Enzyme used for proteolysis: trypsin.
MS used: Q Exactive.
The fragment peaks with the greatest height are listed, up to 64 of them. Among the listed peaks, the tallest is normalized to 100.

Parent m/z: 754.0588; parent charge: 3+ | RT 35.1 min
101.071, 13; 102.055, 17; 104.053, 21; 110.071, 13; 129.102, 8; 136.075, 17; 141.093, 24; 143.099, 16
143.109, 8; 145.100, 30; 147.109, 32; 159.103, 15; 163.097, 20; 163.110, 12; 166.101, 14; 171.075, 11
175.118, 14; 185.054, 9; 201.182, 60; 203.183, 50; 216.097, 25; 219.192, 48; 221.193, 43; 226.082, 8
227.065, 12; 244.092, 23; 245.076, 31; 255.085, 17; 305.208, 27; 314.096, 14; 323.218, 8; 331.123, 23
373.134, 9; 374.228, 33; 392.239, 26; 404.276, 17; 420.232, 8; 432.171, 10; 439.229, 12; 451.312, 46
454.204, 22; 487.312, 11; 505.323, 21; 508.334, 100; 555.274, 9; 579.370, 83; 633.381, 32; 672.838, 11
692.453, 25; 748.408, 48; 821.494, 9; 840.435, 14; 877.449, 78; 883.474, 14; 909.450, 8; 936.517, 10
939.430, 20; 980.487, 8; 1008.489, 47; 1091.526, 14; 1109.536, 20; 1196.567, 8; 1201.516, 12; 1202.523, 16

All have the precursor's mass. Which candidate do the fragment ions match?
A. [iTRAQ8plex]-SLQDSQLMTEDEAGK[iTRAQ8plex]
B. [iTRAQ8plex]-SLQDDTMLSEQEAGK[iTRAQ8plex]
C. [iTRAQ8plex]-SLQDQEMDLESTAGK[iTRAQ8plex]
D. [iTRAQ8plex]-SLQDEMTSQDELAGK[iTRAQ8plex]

D

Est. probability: 99%
Identified fragments:
ion	m/z
immonium Q	101.071
immonium E	102.055
immonium M	104.053
int. SQ	216.097
int. DE-H2O	227.065
int. QD	244.092
int. DE	245.076
intact tag	305.208
int. SQD	331.123
int. QDE	373.134
b1	392.239
y1	451.312
b2-H2O	487.312
b2	505.323
y2	508.334
y3	579.370
b3	633.381
y4	692.453
b4	748.408
y5	821.494
b5	877.449
y6	936.517
a6	980.487
b6	1008.489
b7-H2O	1091.526
b7	1109.536
b8	1196.567